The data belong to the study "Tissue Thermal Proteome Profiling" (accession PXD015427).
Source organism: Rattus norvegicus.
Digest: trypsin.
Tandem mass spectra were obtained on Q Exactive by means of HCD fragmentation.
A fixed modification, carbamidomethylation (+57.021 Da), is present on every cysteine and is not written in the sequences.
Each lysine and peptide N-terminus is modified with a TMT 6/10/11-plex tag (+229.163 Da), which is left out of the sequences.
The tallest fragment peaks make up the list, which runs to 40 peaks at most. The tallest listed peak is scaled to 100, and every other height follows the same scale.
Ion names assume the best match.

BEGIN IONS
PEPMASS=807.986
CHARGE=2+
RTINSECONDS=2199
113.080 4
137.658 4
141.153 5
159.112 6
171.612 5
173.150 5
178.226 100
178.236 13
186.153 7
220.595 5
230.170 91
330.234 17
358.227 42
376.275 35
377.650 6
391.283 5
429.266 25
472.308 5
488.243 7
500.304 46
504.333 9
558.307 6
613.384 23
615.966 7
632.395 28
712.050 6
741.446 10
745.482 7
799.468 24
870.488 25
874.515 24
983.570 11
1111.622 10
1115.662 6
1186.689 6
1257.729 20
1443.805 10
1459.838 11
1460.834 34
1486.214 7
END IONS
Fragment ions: 230.17 intact tag | 330.23 a1 | 358.23 b1 | 376.28 y1 | 429.27 b2 | 472.31 a3 | 500.30 b3 | 504.33 y2 | 613.38 b4 | 632.40 y3 | 741.45 b5 | 745.48 y4 | 799.47 p-NH3++ | 870.49 b6 | 874.52 y5 | 983.57 b7 | 1111.62 b8 | 1115.66 y7 | 1186.69 y8 | 1257.73 y9
Best hit: QAAIQELQQK
Chance of being right: 0.99
Modified residues: only the fixed ones | Monoisotopic mass: 1613.9507 Da | Bonds covered: 9 of 9 | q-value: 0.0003 | Source protein: 5-azacytidine induced gene 1 (Predicted), isoform CRA_a (Cep131, A6HLA8) | Residues whose order the peaks leave open: none